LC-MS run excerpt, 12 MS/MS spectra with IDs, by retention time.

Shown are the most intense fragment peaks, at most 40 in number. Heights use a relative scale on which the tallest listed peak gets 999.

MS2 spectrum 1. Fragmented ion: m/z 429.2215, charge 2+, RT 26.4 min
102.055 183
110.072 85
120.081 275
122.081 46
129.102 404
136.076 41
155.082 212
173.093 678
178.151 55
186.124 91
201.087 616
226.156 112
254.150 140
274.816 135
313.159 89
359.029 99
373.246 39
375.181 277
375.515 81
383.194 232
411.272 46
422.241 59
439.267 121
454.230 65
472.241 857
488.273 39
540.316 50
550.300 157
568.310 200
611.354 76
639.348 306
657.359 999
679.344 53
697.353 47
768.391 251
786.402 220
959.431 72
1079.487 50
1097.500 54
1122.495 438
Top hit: AEGKPGVEA
Confidence in the match: 99%
Also possible: none found
Mods: none; Protein match: Next to BRCA1 gene 1 protein (NBR1, Q14596); Residues: 764-772; Observed mass: 856.428 Da
Explained peaks: 657.36 = y7; 472.24 = y5; 173.09 = a2; 201.09 = b2; 639.35 = b7; 768.39 = b8; 383.19 = int(PGVE); 786.40 = y8; 155.08 = int(PG); 102.06 = imm. E; 254.15 = int(PGV); 226.16 = int(KP); 186.12 = int(GK); 611.35 = a7; 454.23 = y5-H2O

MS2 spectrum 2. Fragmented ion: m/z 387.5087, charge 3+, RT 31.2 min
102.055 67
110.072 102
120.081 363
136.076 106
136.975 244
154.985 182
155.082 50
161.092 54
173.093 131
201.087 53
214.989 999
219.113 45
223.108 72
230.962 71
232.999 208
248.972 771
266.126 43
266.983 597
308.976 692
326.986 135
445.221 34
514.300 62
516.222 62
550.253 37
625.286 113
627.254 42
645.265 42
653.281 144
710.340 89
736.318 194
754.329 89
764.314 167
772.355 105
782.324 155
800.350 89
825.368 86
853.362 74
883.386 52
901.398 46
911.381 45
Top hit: AESYHQHFAA
Confidence in the match: 90%
Also possible: none found
Mods: none; Protein match: Tumor necrosis factor alpha-induced protein 2 (TNFAIP2, Q03169); Residues: 250-259; Observed mass: 1159.504 Da
Explained peaks: 120.08 = imm. F; 173.09 = a2; 136.08 = imm. Y; 110.07 = imm. H; 710.34 = y6; 825.37 = a7; 853.36 = b7; 102.06 = imm. E; 161.09 = y2; 201.09 = b2; 445.22 = y4

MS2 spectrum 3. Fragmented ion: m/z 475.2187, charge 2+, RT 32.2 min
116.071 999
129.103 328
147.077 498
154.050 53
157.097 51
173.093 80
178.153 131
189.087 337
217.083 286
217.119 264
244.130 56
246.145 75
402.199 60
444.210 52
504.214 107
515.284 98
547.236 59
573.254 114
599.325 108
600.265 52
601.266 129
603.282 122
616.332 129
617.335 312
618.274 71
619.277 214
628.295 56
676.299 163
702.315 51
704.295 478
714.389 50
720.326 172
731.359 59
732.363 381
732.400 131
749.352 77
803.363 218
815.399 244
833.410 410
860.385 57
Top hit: AEKDEMVGA
Confidence in the match: 99%
Also possible: none found
Mods: none; Observed mass: 948.423 Da
Explained peaks: 147.08 = y2; 704.30 = b6; 803.36 = b7; 676.30 = a6; 573.25 = b5; 504.21 = int(KDEM); 173.09 = a2; 749.35 = y7; 246.15 = y3; 860.39 = b8; 444.21 = b4

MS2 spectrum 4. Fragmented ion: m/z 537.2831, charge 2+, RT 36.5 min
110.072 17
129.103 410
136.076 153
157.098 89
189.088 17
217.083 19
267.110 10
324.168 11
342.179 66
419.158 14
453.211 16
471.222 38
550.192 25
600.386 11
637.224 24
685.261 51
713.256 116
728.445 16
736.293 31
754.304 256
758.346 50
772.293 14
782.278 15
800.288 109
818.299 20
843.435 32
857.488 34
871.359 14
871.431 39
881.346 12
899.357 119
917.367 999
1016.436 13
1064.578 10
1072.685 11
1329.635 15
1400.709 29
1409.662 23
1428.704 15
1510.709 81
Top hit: SEEQQRIIA
Confidence in the match: 90%
Also possible: none found
Mods: none; Protein match: Vitamin D3 receptor (VDR, P11473); Residues: 125-133; Observed mass: 1072.552 Da
Explained peaks: 758.35 = b6; 871.43 = b7; 857.49 = y7; 843.44 = a7; 217.08 = b2; 189.09 = a2; 728.45 = y6; 600.39 = y5

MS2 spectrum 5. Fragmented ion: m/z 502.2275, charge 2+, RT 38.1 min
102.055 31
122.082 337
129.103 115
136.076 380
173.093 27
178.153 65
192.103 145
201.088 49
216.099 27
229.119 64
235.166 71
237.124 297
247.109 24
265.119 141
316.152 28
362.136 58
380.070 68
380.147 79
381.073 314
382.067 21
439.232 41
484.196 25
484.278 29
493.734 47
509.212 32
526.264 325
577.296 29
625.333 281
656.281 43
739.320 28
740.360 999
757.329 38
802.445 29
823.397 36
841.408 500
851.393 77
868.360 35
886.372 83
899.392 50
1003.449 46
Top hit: NEQHFTEV
Confidence in the match: 90%
Also possible: none found
Mods: none; Protein match: Apoptosis-stimulating of p53 protein 2 (TP53BP2, Q13625); Residues: 13-20; Observed mass: 1002.440 Da
Explained peaks: 886.37 = b7; 229.12 = y2-H2O; 1003.45 = parent; 656.28 = b5; 757.33 = b6; 868.36 = b7-H2O; 509.21 = b4; 102.06 = imm. E; 739.32 = b6-H2O; 216.10 = a2
Looks chimeric with: YTDVSTRY [z=2] - 265.12 = b2; 380.15 = b3; 439.23 = y3; 526.26 = y4; 625.33 = y5; 740.36 = y6; 823.40 = b7; 841.41 = y7

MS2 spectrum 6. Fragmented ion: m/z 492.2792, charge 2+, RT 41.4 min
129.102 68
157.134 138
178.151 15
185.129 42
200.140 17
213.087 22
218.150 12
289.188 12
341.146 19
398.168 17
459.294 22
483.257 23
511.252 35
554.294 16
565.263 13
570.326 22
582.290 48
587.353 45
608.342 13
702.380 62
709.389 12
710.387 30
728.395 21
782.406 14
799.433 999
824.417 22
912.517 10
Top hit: ALPDQGIAKA
Confidence in the match: 99%
Also possible: none found
Mods: none; Protein match: Immunoglobulin-binding protein 1 (IGBP1, P78318); Residues: 279-288; Observed mass: 982.544 Da
Explained peaks: 799.43 = y8; 157.13 = a2; 702.38 = y7; 582.29 = b6; 587.35 = y6; 185.13 = b2; 511.25 = int(PDQGI); 570.33 = y6-NH3; 459.29 = y5; 213.09 = int(PD); 341.15 = int(PDQ); 398.17 = int(PDQG); 200.14 = y2-H2O; 554.29 = a6; 782.41 = y8-NH3; 565.26 = b6-NH3; 289.19 = y3; 218.15 = y2; 912.52 = y9

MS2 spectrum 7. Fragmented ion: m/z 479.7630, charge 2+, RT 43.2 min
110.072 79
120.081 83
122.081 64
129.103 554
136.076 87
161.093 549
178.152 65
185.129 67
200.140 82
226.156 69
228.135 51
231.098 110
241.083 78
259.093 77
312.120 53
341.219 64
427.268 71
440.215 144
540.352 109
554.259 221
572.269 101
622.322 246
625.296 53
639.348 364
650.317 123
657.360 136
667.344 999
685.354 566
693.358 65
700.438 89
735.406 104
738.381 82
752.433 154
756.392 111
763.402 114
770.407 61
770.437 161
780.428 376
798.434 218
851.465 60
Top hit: EEAKNILAA
Confidence in the match: 99%
Also possible: none found
Mods: none; Protein match: Dual specificity protein phosphatase 22 (DUSP22, Q9NRW4); Residues: 163-171; Observed mass: 957.511 Da
Explained peaks: 667.34 = b6-H2O; 685.35 = b6; 161.09 = y2; 780.43 = b7-H2O; 554.26 = b5-H2O; 798.43 = b7; 440.22 = b4-H2O; 657.36 = a6; 231.10 = a2; 572.27 = b5; 700.44 = y7; 200.14 = int(AK); 241.08 = b2-H2O; 259.09 = b2; 427.27 = int(AKNI); 185.13 = int(LA); 341.22 = int(NIL); 851.47 = b8-H2O; 312.12 = b3-H2O; 228.14 = int(NI)

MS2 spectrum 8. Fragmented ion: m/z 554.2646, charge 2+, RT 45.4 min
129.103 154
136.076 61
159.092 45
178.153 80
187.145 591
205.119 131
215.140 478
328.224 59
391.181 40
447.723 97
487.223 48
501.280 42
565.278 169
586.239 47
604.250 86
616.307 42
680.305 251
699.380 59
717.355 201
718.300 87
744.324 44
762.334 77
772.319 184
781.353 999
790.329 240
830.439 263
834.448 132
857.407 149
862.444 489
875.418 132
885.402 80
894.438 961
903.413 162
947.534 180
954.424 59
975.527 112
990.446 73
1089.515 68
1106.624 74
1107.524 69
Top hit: EEAHHWISV
Confidence in the match: 90%
Also possible: none found
Mods: none; Protein match: Olfactory receptor 51B5 (OR51B5, Q9H339); Residues: 19-27; Observed mass: 1106.515 Da
Explained peaks: 790.33 = b6; 772.32 = b6-H2O; 903.41 = b7; 875.42 = a7; 205.12 = y2; 604.25 = b5; 885.40 = b7-H2O; 762.33 = a6; 990.45 = b8; 1107.52 = parent; 586.24 = b5-H2O; 159.09 = imm. W
Looks chimeric with: TLITDGM(ox)RSV [z=2] - 215.14 = b2; 328.22 = b3; 565.28 = y5; 680.31 = y6; 781.35 = y7; 894.44 = y8

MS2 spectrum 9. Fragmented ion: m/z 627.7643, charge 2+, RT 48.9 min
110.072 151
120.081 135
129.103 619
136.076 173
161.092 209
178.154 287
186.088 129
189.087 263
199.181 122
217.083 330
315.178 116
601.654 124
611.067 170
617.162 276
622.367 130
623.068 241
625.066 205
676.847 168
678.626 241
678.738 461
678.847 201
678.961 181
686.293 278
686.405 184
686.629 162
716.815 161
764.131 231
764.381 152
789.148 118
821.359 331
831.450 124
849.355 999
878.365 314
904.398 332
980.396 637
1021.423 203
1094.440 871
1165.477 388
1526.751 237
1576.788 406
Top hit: SEAFHNYMNAA
Confidence in the match: 99%
Also possible: none found
Mods: none; Protein match: Reticulon-3 (RTN3, O95197); Residues: 924-934; Observed mass: 1253.514 Da
Explained peaks: 849.36 = b7; 1094.44 = b9; 980.40 = b8; 1165.48 = b10; 821.36 = a7; 217.08 = b2; 686.29 = b6; 189.09 = a2; 161.09 = y2; 1021.42 = y9-NH3; 136.08 = imm. Y; 110.07 = imm. H; 120.08 = imm. F; 186.09 = int(NA)

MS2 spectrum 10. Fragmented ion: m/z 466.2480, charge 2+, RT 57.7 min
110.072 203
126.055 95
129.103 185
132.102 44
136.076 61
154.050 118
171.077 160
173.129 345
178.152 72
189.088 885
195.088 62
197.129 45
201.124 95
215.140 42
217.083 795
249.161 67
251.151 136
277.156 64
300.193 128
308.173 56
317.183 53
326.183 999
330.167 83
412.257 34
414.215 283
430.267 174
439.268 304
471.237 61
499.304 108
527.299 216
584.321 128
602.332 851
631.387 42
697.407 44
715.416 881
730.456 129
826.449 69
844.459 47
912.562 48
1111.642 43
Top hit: SEIYIHGL
Confidence in the match: 99%
Also possible: none found
Mods: none; Protein match: Ribonuclease P protein subunit p20 (POP7, O75817); Residues: 67-74; Observed mass: 930.481 Da
Explained peaks: 326.18 = y3; 189.09 = a2; 715.42 = y6; 602.33 = y5; 217.08 = b2; 439.27 = y4; 414.22 = int(YIH); 527.30 = int(IYIH); 110.07 = imm. H; 251.15 = int(IH); 330.17 = b3; 826.45 = y7-H2O; 249.16 = int(IY-CO); 277.16 = int(IY); 195.09 = int(HG); 471.24 = int(YIHG); 136.08 = imm. Y; 308.17 = y3-H2O; 844.46 = y7; 132.10 = y1

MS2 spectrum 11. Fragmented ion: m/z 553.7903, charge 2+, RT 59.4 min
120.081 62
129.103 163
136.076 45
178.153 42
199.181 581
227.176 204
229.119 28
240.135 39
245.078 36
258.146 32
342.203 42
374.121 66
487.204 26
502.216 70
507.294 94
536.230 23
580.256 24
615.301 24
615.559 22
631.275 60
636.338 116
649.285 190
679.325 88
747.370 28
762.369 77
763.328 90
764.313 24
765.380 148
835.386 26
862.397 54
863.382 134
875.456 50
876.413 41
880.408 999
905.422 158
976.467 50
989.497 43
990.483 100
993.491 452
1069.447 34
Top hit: ILDEEKFNV
Confidence in the match: 99%
Also possible: none found
Mods: none; Protein match: HEAT repeat-containing protein 1 (HEATR1, Q9H583); Residues: 1277-1285; Observed mass: 1105.566 Da
Explained peaks: 880.41 = y7; 199.18 = a2; 993.49 = y8; 227.18 = b2; 765.38 = y6; 863.38 = y7-NH3; 636.34 = y5; 507.29 = y4; 502.22 = int(DEEK); 374.12 = int(DEE); 120.08 = imm. F; 862.40 = y7-H2O; 875.46 = b7; 976.47 = y8-NH3; 989.50 = b8; 342.20 = b3; 240.14 = int(EK-H2O); 245.08 = int(DE); 258.15 = int(EK); 747.37 = y6-H2O; 229.12 = int(LD); 487.20 = int(LDEE)

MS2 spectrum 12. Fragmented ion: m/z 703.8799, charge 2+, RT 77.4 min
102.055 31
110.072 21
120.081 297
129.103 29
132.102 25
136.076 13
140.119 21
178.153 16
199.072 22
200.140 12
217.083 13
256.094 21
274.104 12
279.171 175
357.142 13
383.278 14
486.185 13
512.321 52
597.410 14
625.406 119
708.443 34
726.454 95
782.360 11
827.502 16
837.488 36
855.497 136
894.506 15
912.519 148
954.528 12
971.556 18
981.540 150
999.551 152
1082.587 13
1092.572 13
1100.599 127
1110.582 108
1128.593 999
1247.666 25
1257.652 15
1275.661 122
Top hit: RLLEITEGSEFL
Confidence in the match: 99%
Also possible: none found
Mods: none; Protein match: Iron-sulfur cluster assembly 2 homolog, mitochondrial (ISCA2, Q86U28); Residues: 59-70; Observed mass: 1405.745 Da
Explained peaks: 1128.59 = b10; 120.08 = imm. F; 279.17 = y2; 999.55 = b9; 981.54 = b9-H2O; 912.52 = b8; 855.50 = b7; 1100.60 = a10; 1275.66 = b11; 625.41 = b5; 1110.58 = b10-H2O; 726.45 = b6; 512.32 = b4; 837.49 = b7-H2O; 708.44 = b6-H2O; 102.06 = imm. E; 132.10 = y1; 1247.67 = a11; 199.07 = int(SE-H2O); 256.09 = int(EGS-H2O); 971.56 = a9; 827.50 = a7; 1257.65 = b11-H2O; 894.51 = b8-H2O; 383.28 = b3; 597.41 = a5; 217.08 = int(SE); 274.10 = int(EGS); 782.36 = y7

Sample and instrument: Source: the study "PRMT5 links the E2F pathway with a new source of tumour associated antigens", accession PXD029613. The material is from Homo sapiens. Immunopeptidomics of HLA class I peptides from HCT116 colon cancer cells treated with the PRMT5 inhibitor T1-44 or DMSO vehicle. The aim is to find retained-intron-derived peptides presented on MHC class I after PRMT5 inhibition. Conditions of this sample: strain: HCT116; material: colon cancer cells. Note that the peptides were measured with no protease digestion. Instrument used: Orbitrap Fusion Lumos.